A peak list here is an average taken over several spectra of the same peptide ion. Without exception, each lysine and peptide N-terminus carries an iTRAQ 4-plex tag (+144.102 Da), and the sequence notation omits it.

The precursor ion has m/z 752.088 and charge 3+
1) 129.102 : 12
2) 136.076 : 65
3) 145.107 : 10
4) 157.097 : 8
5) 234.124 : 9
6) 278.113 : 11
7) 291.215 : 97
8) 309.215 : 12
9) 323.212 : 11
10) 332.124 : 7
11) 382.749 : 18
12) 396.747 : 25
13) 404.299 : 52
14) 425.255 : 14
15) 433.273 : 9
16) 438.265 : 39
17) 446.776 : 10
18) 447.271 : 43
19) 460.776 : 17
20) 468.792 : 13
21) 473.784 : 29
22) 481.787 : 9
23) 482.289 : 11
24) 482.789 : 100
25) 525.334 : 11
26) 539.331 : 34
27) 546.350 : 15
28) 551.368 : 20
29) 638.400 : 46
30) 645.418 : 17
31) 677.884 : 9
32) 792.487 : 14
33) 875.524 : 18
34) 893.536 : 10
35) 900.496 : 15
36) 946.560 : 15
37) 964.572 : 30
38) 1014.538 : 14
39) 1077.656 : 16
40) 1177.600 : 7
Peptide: EKVFTALYNFDSFIK
P(correct): 99%
Next best: none
Elemental formula: C100[13C]9H164N21[15N]3O27; Protein match: High molecular weight rhoptry protein 3 (RhopH3, Q8I395)
Labelled peaks:
mz,ion
136.076,imm Y
145.107,tag ion
278.113,internal YN
291.215,y1
323.212,b3++
396.747,b4++
404.299,y2
438.265,b5-H2O++
447.271,b5++
473.784,b6-H2O++
482.789,b6++
539.331,b7++
546.350,b2
551.368,y3
638.400,y4
645.418,b3
677.884,b9++
792.487,b4
875.524,b5-H2O
893.536,b5
900.496,y6
946.560,b6-H2O
964.572,b6
1014.538,y7
1077.656,b7
1177.600,y8

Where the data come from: Sampled organism(s): Plasmodium falciparum. MS/MS fragmentation: HCD.